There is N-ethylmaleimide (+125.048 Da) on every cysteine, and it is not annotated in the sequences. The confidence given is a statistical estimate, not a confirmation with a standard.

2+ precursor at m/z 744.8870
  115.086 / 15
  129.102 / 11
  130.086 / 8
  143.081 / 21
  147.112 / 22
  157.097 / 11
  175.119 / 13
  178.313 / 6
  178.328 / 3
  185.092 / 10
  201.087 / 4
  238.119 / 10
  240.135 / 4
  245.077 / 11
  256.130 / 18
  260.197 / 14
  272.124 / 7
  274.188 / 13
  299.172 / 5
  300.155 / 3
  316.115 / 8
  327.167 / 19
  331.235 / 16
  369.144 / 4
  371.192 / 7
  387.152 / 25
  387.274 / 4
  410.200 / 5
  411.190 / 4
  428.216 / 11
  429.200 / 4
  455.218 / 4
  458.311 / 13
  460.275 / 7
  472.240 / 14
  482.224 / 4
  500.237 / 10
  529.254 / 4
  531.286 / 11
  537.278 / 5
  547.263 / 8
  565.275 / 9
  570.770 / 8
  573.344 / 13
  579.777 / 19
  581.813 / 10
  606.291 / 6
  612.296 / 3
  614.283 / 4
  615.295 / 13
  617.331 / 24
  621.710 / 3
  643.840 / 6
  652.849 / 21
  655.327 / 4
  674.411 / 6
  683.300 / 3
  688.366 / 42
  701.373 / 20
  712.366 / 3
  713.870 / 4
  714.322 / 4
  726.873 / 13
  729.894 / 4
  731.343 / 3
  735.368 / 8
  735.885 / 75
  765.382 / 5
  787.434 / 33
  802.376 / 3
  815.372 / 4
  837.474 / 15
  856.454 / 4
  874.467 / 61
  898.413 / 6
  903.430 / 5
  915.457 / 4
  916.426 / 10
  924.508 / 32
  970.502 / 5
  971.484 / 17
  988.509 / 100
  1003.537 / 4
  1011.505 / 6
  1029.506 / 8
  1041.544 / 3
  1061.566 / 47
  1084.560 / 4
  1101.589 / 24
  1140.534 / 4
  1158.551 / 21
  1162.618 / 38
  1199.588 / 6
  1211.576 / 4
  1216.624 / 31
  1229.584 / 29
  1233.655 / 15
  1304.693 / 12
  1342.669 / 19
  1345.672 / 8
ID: SPAATHSYTIEALK
Conf.: 0.99
Modifications: none
Calculated mass: 1487.7620 Da
Explained intensity: 57%
Bond coverage: 13 of 13
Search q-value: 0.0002
Assigned peaks: 115.086 internal-AA-CO, 129.102 y1-H2O, 130.086 y1-NH3, 143.081 internal-AA, 147.112 y1, 157.097 a2, 185.092 b2, 201.087 internal-EA, 238.119 b3-H2O, 240.135 internal-PAA, 256.130 b3, 260.197 y2, 299.172 a4, 327.167 b4, 331.235 y3, 410.200 b5-H2O, 428.216 b5, 460.275 y4, 531.286 y9(2+), 537.278 a6, 547.263 b6-H2O, 565.275 b6, 570.770 b11-H2O(2+), 579.777 b11(2+), 581.813 y10(2+), 606.291 b12-H2O(2+), 615.295 b12(2+), 617.331 y11(2+), 643.840 y12-H2O(2+), 652.849 y12(2+), 674.411 y6, 701.373 y13(2+), 735.885 prec-H2O(2+), 815.372 b8, 837.474 y7, 898.413 b9-H2O, 916.426 b9, 924.508 y8, 1029.506 b10, 1061.566 y9, 1140.534 b11-H2O, 1158.551 b11, 1162.618 y10, 1211.576 b12-H2O, 1216.624 y11-NH3, 1229.584 b12, 1233.655 y11, 1304.693 y12, 1342.669 b13

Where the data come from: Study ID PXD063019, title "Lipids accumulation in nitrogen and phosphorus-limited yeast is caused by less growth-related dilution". Species listed for the study: Yarrowia lipolytica and Rhodotorula toruloides. Sample conditions: strain: IFO0880; material: cells; method: label-free data-dependent acquisition, Orbitrap Fusion Lumos. Protease: trypsin. Fragmentation = HCD.